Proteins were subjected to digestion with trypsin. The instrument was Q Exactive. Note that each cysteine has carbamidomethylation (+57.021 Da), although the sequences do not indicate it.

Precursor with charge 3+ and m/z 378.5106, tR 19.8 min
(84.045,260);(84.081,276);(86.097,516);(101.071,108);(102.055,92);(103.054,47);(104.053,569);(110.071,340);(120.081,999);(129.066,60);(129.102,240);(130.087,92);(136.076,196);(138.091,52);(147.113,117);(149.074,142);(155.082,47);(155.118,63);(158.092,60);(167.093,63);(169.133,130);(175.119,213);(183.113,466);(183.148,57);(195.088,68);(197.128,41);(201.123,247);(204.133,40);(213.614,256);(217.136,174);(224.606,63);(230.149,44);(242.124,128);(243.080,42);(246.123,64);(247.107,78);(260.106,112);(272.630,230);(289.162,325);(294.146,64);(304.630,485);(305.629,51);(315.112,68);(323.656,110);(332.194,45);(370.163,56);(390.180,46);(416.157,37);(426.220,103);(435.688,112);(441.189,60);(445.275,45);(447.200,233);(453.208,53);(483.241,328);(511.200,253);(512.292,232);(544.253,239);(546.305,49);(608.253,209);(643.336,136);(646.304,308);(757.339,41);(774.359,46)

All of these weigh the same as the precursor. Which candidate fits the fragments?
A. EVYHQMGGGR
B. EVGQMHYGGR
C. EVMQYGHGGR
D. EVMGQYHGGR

Select C (EVMQYGHGGR).

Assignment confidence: high
Peak annotations: 175.119 = y1+, 289.162 = y3+, 426.220 = y4+, 213.614 = y4++, 483.241 = y5+, 242.124 = y5++, 646.304 = y6+, 323.656 = y6++, 774.359 = y7+, 453.208 = y8++, 158.092 = y1-NH3+, 757.339 = y7-NH3+, 102.055 = a1+, 201.123 = a2+, 84.045 = imm E-H2O, 101.071 = imm Q, 104.053 = imm M, 110.071 = imm H, 136.076 = imm Y